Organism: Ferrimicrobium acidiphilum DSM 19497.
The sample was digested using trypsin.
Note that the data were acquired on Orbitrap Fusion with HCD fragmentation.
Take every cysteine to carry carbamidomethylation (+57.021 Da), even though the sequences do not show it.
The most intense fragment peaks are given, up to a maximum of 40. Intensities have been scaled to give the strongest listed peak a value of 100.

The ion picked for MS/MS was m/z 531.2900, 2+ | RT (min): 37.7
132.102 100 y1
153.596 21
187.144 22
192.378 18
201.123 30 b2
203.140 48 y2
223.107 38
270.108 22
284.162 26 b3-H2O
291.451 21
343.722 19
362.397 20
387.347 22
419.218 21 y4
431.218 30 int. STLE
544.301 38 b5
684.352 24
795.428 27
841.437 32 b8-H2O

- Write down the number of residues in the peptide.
  Number of residues: 10.

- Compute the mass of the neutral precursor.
  Using (m/z − 1.00728) × 2, the mass is 1060.565 Da.

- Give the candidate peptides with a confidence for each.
  ISTLEVESAL
Posterior probability: 0.99

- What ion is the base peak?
  m/z 132.102 is y1: the last residue (L), charge 1+.